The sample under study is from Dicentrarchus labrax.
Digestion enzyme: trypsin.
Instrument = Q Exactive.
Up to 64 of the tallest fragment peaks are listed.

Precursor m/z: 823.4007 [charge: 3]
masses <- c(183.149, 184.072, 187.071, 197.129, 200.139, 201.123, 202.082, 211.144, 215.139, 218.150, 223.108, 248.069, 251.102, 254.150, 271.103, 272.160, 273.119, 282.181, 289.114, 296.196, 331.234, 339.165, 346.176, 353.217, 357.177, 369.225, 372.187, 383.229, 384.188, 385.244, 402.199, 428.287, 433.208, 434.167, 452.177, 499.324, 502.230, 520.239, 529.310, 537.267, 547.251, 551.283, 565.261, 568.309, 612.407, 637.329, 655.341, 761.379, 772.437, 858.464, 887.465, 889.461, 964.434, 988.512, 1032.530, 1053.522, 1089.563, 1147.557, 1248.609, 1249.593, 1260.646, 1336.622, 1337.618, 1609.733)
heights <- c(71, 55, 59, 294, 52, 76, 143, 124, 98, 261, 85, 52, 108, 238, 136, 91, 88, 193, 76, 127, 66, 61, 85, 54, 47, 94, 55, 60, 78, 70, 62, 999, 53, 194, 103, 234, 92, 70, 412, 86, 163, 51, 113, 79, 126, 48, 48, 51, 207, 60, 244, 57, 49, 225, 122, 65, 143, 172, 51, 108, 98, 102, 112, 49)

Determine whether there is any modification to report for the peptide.
Yes, the following: carbamidomethylation on C13, deamidation on N16 and carbamidomethylation on C17.

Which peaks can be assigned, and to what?
218.15 (y2 +AK), 331.23 (y3 +L), 428.29 (y4 +P), 499.32 (y5 +A), 612.41 (y6 +L), 772.44 (y7 +C[Carbamidomethyl]), 887.47 (y8 +N[Deamidated]), 988.51 (y9 +T), 1089.56 (y10 +T), 1249.59 (y11 +C[Carbamidomethyl]), 1336.62 (y12 +S), 251.10 (b2 +YS), 452.18 (b4 +NS), 565.26 (b5 +L), 761.38 (b7 +PV), 200.14 (y2-H2O), 201.12 (y2-NH3), 434.17 (b4-H2O), 547.25 (b5-H2O), 223.11 (a2), 537.27 (a5), 183.15 (internal LP-CO), 184.07 (internal SN-H2O), 197.13 (internal PV), 202.08 (internal SN), 211.14 (internal LP), 248.07 (internal SC[Carbamidomethyl]), 271.10 (internal SNS-H2O), 273.12 (internal SNA), 282.18 (internal LAP), 289.11 (internal SNS), 296.20 (internal PVV), 353.22 (internal APLA), 372.19 (internal VSNA), 383.23 (internal PVVS), 402.20 (internal SNSL), 568.31 (internal PVVSNA), 1337.62 (y12 M+1)

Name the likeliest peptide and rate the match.
YSNSLPVVSNASC[Carbamidomethyl]TTN[Deamidated]C[Carbamidomethyl]LAPLAK (prob. 0.99)

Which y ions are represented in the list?
y2, y3, y4, y5, y6, y7, y8, y9, y10, y11 and y12.

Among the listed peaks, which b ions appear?
b2, b4, b5 and b7.

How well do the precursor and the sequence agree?
By calculation the m/z is 823.3980, which means an error of +3.2 ppm.

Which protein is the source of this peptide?
Glyceraldehyde-3-phosphate dehydrogenase (A0A8C4DCF7), residues 169 to 191 (other genes whose proteins hold it: 9).